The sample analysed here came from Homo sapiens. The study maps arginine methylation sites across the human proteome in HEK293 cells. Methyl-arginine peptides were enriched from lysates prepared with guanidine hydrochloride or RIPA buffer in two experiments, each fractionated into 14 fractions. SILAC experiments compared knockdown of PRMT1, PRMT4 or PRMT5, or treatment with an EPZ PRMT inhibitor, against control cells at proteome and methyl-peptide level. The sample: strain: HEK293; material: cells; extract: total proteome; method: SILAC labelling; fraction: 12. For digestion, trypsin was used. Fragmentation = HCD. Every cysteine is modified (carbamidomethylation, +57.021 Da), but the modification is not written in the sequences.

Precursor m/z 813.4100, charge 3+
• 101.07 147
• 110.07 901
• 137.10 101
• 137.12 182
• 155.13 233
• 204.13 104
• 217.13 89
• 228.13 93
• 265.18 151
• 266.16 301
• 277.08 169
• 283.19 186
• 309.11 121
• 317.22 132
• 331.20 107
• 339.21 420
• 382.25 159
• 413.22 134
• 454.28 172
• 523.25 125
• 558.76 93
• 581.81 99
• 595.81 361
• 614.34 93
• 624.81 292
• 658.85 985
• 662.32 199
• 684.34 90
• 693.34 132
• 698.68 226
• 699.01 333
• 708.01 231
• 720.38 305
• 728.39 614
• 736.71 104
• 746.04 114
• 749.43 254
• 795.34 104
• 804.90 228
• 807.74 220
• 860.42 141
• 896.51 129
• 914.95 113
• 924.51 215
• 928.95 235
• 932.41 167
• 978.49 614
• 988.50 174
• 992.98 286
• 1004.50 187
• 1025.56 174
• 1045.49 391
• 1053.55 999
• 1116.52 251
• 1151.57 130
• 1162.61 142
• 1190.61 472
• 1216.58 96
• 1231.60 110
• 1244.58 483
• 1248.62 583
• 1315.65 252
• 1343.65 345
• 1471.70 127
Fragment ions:
ion	m/z
y2+ +GK	204.13
y3+ +I	317.22
y4+ +H	454.28
y10+	1004.50
y11+ +F	1151.57
y12+ +P	1248.62
y12++	624.81
y13++ +H	693.34
b6+	614.34
b7+ +N	728.39
b8++ +P	413.22
b9+ +V	924.51
b10+ +E	1053.55
b11+ +H	1190.61
b11++	595.81
b17++	860.42
b18++ +H	928.95
b19++ +Q	992.98
y12-NH3+	1231.60
a9+	896.51
a10+	1025.56
a11+	1162.61
precursor-NH3+++	807.74
int GVA	228.13
imm Q	101.07
imm H	110.07
Putative IDs: {"VRGVAMNPVEHPFGGGNHQHIGK": "strong, 90%"}
PTMs: none
Formula: C106H164N36O29S
Calculated monoisotopic mass: 2437.2186 Da
Precursor error: -4.3 ppm
Intensity explained: 45%
Backbone bonds with an ion: 13 of 22
Source protein: Large ribosomal subunit protein uL2 (RPL8, P62917)
Residues: 199-221
Protein's organism: Homo sapiens
Precursor neutral mass: 2437.208 Da
Residues the ladder does not order: V1-M6, G14-N17, G22-K23